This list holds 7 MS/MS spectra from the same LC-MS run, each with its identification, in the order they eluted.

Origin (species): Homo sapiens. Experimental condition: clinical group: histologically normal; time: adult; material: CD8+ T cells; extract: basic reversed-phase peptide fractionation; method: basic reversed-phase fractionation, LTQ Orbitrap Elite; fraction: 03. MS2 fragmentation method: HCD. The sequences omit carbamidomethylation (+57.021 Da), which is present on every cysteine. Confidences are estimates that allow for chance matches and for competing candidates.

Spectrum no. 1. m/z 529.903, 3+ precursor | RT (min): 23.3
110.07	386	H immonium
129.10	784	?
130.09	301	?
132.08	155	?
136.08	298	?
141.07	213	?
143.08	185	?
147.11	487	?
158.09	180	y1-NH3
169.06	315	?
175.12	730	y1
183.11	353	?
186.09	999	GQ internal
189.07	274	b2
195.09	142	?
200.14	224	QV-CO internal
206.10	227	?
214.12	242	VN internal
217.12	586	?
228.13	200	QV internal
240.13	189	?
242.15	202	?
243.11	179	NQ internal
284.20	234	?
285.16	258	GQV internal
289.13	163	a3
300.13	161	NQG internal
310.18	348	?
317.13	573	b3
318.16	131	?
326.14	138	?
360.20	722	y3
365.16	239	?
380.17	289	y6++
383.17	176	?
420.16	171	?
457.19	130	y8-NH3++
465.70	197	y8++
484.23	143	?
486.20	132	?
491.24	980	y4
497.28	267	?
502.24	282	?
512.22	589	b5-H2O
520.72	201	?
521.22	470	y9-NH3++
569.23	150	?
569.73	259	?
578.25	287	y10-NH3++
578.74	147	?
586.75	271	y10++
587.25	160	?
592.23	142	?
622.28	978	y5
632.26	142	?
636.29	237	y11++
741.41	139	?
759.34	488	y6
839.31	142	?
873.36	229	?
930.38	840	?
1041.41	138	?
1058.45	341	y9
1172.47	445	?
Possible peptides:
1. MGQVNQGNHMMGQR [very strong]
Share of listed intensity explained: 52%
Source protein: Protein SSXT (SS18, Q15532)
Taxon: Homo sapiens

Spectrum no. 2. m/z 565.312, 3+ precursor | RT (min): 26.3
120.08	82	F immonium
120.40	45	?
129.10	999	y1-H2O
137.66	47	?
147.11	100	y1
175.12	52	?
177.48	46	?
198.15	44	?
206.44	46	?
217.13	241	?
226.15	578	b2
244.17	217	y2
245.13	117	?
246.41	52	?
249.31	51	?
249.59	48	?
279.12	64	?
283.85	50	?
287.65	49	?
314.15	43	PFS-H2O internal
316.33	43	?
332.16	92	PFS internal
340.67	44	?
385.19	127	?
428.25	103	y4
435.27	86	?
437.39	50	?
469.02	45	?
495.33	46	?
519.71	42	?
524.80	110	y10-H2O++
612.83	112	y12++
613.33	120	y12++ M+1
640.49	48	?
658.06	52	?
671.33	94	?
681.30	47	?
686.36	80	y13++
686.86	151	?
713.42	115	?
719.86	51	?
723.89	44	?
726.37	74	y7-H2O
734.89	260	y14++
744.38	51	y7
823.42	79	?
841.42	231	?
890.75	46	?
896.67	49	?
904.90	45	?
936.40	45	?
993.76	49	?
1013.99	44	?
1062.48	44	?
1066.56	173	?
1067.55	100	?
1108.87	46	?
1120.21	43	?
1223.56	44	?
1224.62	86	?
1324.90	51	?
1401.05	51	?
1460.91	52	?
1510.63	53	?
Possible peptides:
1. PKPFSAPKPQTSPSPK [strong]
Share of listed intensity explained: 47%
Source protein: Adenylyl cyclase-associated protein 1 (CAP1, Q01518)
Taxon: Homo sapiens

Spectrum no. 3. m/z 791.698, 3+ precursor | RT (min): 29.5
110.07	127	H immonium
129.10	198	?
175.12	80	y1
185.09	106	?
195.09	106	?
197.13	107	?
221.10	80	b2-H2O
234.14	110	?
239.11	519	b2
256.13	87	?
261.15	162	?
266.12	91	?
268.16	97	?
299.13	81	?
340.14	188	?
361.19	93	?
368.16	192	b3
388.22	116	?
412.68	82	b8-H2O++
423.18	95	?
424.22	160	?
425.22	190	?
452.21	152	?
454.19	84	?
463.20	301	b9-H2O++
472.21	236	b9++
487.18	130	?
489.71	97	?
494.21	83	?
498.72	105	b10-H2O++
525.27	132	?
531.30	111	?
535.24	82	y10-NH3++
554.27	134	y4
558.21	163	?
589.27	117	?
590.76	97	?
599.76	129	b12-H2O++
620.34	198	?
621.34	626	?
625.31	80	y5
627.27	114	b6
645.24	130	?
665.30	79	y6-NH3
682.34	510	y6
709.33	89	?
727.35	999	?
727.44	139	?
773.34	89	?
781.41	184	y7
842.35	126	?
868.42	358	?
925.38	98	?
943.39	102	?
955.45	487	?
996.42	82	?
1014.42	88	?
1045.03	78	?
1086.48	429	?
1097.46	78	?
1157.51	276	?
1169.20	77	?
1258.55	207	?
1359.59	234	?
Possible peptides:
1. THETGTTNTATTAMSSVGANHQR [strong]
Share of listed intensity explained: 27%
Source protein: Host cell factor 1 (HCFC1, P51610)
Taxon: Homo sapiens

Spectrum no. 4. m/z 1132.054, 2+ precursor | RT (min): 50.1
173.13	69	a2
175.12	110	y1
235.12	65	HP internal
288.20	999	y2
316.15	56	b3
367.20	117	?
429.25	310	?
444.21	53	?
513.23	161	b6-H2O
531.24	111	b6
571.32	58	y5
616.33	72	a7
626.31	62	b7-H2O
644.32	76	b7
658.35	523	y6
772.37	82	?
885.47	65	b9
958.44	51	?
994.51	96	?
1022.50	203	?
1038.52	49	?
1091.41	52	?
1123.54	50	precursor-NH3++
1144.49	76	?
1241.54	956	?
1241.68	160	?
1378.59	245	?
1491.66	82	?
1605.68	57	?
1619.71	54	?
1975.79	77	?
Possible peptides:
1. SIDSAGIQLHPGENADSPADIR [strong]
Share of listed intensity explained: 48%
Source protein: Transcription factor Sp3 (SP3, Q02447)
Taxon: Homo sapiens

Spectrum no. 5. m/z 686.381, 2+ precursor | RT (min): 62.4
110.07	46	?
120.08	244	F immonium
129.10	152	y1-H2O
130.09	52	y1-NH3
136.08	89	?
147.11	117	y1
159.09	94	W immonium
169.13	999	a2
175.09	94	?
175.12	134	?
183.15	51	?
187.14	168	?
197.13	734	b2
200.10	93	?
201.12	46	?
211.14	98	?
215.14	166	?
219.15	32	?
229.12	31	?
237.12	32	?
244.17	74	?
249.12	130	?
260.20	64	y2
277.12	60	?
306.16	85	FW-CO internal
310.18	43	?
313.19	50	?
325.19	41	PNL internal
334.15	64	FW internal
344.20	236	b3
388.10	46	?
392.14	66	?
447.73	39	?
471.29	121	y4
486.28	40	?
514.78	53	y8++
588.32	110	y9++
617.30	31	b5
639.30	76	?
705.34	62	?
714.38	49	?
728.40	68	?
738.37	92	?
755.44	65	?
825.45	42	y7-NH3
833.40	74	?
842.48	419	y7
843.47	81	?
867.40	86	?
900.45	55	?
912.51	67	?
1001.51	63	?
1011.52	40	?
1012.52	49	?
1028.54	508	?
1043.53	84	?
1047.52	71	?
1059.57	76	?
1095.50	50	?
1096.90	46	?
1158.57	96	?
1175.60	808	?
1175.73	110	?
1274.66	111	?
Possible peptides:
1. PVFWSQRPNLK [very strong]
Share of listed intensity explained: 45%
Source protein: Phosphatidylinositol-3-phosphatase SAC1 (SACM1L, Q9NTJ5)
Taxon: Homo sapiens

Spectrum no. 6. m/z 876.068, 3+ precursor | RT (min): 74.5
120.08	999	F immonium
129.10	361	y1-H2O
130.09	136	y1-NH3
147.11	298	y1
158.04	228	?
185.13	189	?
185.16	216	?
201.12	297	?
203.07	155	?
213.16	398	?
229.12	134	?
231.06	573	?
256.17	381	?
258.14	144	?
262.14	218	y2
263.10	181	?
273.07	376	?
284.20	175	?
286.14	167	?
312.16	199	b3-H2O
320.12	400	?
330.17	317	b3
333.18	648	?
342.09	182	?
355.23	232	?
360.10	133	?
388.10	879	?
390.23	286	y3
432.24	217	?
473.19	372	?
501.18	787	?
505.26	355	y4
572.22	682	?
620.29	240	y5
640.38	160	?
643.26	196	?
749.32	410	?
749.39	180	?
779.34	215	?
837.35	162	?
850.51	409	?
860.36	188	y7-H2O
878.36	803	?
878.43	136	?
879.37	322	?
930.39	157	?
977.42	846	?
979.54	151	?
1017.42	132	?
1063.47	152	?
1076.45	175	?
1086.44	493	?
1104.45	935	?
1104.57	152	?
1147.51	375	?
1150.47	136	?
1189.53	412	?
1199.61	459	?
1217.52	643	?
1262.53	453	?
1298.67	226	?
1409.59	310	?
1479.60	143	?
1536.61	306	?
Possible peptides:
1. (ac)-SSIVDRDDSSIFDGLVEEDDKDK [strong]
Share of listed intensity explained: 17%
Source protein: Circadian locomoter output cycles protein kaput (CLOCK, O15516)
Taxon: Homo sapiens

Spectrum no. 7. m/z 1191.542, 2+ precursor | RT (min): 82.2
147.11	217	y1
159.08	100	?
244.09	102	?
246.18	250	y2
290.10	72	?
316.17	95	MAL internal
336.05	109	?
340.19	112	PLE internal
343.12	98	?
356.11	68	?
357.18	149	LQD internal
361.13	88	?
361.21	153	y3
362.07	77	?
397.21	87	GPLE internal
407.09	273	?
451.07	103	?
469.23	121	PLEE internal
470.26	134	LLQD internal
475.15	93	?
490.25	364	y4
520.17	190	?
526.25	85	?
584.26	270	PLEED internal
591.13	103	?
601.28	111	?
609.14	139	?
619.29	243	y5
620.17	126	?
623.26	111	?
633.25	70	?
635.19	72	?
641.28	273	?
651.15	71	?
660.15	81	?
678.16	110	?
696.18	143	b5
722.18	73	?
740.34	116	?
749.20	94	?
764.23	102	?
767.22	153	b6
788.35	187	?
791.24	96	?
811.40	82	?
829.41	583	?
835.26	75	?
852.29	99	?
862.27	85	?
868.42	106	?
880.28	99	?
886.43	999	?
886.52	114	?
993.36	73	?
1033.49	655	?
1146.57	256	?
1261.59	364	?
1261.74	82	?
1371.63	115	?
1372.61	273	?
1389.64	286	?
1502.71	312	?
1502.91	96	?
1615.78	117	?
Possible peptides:
1. (ac)-SDCCMALLQDIFGPLEEDVK [strong]
Share of listed intensity explained: 23%
Source protein: Guanylate-binding protein 2 (GBP2, P32456)
Taxon: Homo sapiens